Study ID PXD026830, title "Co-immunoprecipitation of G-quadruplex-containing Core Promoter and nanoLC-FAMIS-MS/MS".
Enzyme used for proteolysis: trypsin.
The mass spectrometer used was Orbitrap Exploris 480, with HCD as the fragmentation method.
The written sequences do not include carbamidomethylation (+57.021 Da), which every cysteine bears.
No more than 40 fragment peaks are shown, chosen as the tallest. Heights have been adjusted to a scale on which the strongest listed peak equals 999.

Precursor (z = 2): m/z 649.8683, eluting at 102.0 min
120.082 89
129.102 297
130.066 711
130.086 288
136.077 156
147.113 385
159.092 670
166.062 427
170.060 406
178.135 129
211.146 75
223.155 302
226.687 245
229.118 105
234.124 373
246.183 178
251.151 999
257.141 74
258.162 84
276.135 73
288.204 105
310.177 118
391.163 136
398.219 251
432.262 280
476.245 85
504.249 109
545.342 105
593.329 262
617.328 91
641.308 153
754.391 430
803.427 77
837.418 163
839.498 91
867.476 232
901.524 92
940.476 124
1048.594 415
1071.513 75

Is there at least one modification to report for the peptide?
Nope.

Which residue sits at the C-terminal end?
K = lysine.

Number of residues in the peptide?
10 residues long.

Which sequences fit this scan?
LHFQDIIWVK (firm, 99%)

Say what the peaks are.
immonium F at 120.082 | y1-H2O+ at 129.102 | y1-NH3+ at 130.086 | y1+ at 147.113 | immonium W at 159.092 | a2+ at 223.155 | int DI at 229.118 | y2+ at 246.183 | b2+ at 251.151 | int FQ at 276.135 | int FQD at 391.163 | b3+ at 398.219 | y3+ at 432.262 | int FQDI at 504.249 | y4+ at 545.342 | y9++ at 593.329 | b5+ at 641.308 | b6+ at 754.391 | b7+ at 867.476 | y7+ at 901.524 | y8+ at 1048.594

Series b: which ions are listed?
b2, b3, b5, b6 and b7.